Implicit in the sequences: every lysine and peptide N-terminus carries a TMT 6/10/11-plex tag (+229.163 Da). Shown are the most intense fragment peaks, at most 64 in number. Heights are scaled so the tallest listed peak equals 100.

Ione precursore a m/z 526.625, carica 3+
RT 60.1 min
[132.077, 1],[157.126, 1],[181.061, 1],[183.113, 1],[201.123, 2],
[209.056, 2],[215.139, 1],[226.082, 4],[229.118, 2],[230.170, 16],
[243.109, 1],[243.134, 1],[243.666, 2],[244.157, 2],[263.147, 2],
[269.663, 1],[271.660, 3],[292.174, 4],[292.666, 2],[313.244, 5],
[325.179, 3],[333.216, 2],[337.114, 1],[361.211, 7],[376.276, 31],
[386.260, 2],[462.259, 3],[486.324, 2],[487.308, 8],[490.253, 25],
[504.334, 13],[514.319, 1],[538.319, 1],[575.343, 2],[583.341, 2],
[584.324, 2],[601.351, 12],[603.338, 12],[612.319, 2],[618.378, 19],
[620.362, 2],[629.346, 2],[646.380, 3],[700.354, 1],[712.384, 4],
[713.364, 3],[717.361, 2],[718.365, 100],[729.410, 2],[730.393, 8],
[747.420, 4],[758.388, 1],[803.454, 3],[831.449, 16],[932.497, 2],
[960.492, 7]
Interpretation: MELDLENQK
ID confidence: very strong, 99%
PTMs: only the fixed ones
Explained intensity: 84%
Backbone bonds with an ion: 8 of 8
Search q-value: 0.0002
Precursor neutral mass: 1576.853 Da
Marked peaks:
LD-CO internal	201.123
EL-CO internal	215.139
LD internal	229.118
whole tag	230.170
NQ internal	243.109
EL internal	243.134
y2-NH3(2+)	244.157
a1	333.216
b1	361.211
y1	376.276
a2	462.259
y2-H2O	486.324
y2-NH3	487.308
b2	490.253
y2	504.334
a3	575.343
y3-NH3	601.351
b3	603.338
y3	618.378
b4-H2O	700.354
b4	718.365
y4-H2O	729.410
y4-NH3	730.393
y4	747.420
a5	803.454
b5	831.449
a6	932.497
b6	960.492

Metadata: Sample organism: Drosophila melanogaster. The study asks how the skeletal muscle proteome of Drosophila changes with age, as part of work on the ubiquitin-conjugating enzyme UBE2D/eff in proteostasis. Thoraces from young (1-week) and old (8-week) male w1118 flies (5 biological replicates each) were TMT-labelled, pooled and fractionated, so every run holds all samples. Proteolysis: trypsin. Fragment spectra were generated by HCD and measured on Orbitrap Fusion.